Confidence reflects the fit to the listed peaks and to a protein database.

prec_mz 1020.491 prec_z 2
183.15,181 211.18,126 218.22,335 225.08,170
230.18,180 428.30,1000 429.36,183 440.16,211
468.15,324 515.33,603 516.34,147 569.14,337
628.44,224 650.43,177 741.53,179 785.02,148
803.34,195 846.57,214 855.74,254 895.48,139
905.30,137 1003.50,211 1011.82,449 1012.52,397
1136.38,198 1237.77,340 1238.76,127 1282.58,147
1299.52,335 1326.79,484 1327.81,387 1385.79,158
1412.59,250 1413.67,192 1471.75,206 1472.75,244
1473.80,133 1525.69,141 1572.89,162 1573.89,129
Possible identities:
1. NTDHTSFSDMYLLSPLAK [0.99]
Mods: none; Chemical formula: C90H138N22O30S; Calculated mass: 2038.9670 Da; Share of listed intensity explained: 68%; Residues the ladder does not order: N1-H4, S6-F7, S8-M10, P15-L16, A17-K18
What each peak is: 218.22: y2; 428.30: y4; 429.36: y4+i; 440.16: a4; 468.15: b4; 515.33: y5; 516.34: y5+i; 569.14: b5; 628.44: y6; 650.43: b11(2+); 741.53: y7; 803.34: b7; 846.57: y15-H2O(2+) or b15-H2O(2+); 855.74: y15(2+) or b15(2+); 1011.82: parent-H2O(2+); 1136.38: b10; 1237.77: y11; 1238.76: y11+i; 1299.52: b11; 1412.59: b12; 1413.67: b12+i; 1471.75: y13; 1525.69: b13; 1572.89: y14; 1573.89: y14+i

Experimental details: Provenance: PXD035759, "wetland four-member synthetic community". Sample conditions: organism: Ruminiclostridium cellulolyticum + Desulfovibrio vulgaris + Methanospirillum hungatei + Methanosaeta concilii; strain: H10 + Hildenborough + JF-1 + GP6; material: cells (quad-culture cell pellet); medium: modified VM medium with 10 g/L cellulose. For digestion, trypsin was used. Instrument and fragmentation method: LTQ Orbitrap Elite, HCD. Fragment masses are of low resolution, good to about 0.5 m/z.